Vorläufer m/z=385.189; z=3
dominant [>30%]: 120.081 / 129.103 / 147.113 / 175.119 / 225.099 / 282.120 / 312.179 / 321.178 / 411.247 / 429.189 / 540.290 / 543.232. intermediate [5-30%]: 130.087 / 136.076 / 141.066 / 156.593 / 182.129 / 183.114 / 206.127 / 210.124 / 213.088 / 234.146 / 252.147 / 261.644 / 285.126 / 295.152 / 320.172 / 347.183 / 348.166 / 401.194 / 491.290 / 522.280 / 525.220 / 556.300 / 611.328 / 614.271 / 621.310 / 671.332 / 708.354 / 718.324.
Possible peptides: {"HSGFNAEVHR": "99%"}
Molecular formula: C49H72N18O15 | Share of listed intensity explained: 66% | Bond coverage: 8 of 9 | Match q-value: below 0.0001 | Order not fixed by the main ion series: H1-S2
Interpreted peaks: 120.081 (imm. F) | 156.593 (y2 2+) | 175.119 (y1) | 206.127 (y3 2+) | 225.099 (b2) | 261.644 (y4-H2O 2+) | 282.120 (b3) | 295.152 (y2-NH3) | 312.179 (y2) | 401.194 (a4) | 411.247 (y3) | 429.189 (b4) | 522.280 (y4-H2O) | 525.220 (b5-H2O) | 540.290 (y4) | 543.232 (b5) | 611.328 (y5) | 614.271 (b6)

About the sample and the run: Sample source (organism): Bombyx mori. Protein cleavage by trypsin. Instrument and fragmentation method: Orbitrap Exploris 480, HCD.